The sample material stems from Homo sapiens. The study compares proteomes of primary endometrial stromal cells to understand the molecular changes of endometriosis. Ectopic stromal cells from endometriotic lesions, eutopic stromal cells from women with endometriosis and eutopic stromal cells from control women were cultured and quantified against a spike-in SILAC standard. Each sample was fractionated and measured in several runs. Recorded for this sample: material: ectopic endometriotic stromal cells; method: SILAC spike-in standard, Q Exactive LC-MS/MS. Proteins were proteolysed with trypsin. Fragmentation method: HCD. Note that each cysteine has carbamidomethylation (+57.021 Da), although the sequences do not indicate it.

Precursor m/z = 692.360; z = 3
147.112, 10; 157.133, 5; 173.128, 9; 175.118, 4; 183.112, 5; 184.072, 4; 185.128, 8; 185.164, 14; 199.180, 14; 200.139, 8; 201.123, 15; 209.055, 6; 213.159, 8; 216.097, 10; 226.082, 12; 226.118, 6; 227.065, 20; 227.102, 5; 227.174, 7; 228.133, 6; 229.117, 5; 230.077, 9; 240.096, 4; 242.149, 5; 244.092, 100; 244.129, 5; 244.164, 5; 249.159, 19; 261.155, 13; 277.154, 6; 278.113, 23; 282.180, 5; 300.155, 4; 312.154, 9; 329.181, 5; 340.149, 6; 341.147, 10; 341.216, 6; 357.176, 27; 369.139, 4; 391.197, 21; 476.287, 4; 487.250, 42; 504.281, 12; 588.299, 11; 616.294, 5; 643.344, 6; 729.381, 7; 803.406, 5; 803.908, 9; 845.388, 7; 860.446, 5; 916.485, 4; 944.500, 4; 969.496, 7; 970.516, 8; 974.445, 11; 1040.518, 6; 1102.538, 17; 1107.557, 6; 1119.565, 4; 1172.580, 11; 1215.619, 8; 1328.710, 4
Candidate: DQLIYNLLKEEQTPQ(+0.98)NK, probability 95%; or DQLIYNLLKEEQTPQN(+0.98)K, probability 5%
Calculated monoisotopic mass: 2074.0583 Da | Protein match: L-lactate dehydrogenase A chain (LDHA, P00338) | Protein positions: 6-22 | Protein's organism: Homo sapiens | Measured neutral mass: 2074.058 Da
What each peak is (first sequence): 147.11 (y1+); 199.18 (int(LI-CO)); 200.14 (int(NL-CO)); 216.10 (a2+); 226.08 (b2-H2O+); 227.07 (b2-NH3+); 227.10 (int(PQ(+0.98))); 227.17 (int(LI)); 228.13 (int(NL)); 242.15 (int(QL)); 244.09 (b2+); 244.13 (y4++); 249.16 (int(IY-CO)); 261.16 (y2+); 277.15 (int(IY)); 278.11 (int(YN)); 329.18 (a3+); 340.15 (b3-NH3+); 341.15 (int(PQ(+0.98)N)); 341.22 (int(NLL)); 357.18 (b3+); 391.20 (int(IYN)); 487.25 (y4+); 504.28 (int(LIYN)); 588.30 (y5+); 616.29 (b5-NH3+); 803.41 (y13++); 803.91 (y13++ isotope); 845.39 (y7+); 860.45 (b7+); 916.49 (y15++); 974.45 (y8+); 1102.54 (y9+); 1215.62 (y10+); 1328.71 (y11+)